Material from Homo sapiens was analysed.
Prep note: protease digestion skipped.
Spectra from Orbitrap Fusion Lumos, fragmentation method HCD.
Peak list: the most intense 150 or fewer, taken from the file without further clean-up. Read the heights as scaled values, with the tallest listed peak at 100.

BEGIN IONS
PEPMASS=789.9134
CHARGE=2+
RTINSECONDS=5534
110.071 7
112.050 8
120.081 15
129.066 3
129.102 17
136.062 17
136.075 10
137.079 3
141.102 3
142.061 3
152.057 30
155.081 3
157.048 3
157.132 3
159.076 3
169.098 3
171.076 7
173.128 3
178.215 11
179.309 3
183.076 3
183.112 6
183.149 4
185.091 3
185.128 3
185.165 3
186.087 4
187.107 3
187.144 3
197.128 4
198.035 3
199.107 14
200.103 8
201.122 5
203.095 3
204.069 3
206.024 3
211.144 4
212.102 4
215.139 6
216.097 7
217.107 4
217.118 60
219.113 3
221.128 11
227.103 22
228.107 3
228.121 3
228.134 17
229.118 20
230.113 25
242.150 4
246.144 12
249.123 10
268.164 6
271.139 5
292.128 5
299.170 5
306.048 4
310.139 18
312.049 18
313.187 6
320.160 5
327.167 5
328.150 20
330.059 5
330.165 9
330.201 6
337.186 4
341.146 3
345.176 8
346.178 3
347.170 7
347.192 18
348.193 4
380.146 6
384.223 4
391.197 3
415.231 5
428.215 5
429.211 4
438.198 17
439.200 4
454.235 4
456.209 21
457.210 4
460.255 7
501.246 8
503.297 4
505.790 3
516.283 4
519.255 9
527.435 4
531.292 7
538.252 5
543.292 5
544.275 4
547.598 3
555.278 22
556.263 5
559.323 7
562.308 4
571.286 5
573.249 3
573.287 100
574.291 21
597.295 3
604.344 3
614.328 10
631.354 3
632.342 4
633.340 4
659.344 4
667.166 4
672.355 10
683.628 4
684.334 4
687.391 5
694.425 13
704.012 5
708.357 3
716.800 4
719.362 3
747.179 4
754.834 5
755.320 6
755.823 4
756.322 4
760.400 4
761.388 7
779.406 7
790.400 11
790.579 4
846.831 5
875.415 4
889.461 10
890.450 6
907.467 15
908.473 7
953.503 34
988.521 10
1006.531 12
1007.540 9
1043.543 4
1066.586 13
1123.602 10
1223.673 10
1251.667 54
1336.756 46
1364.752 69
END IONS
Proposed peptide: TFAQALQFVPETQV
Confidence in the match: firm, 99%
Formula: C73H111N17O22; Share of listed intensity explained: 35%; From protein: Cytochrome b-c1 complex subunit 1, mitochondrial (UQCRC1, P31930); Organism: Homo sapiens; Neutral mass: 1577.812 Da; Order not fixed by the main ion series: T1-F2, Q4-A5, P10-E11, Q13-V14
Matched peaks:
imm F: 120.08
a2: 221.13
y2-H2O: 228.13
y2-NH3: 229.12
y2: 246.14
b2: 249.12
int(AQA): 271.14
int(PET-H2O): 310.14
int(QAL): 313.19
b3: 320.16
int(PET): 328.15
y3-NH3: 330.17
int(FAQ): 347.17
y3: 347.19
y3 M+1: 348.19
int(AQAL): 384.22
int(PETQ): 456.21
int(PETQ) M+1: 457.21
int(ALQF): 460.26
b5-H2O: 501.25
b5: 519.26
y5-H2O: 555.28
y5-NH3: 556.26
y5: 573.29
y5 M+1: 574.29
a6: 604.34
b6-H2O: 614.33
b6: 632.34
y6: 672.36
b7: 760.40
b8-H2O: 889.46
b8: 907.47
b8 M+1: 908.47
b9-H2O: 988.52
b9: 1006.53
b9 M+1: 1007.54
y9-NH3: 1043.54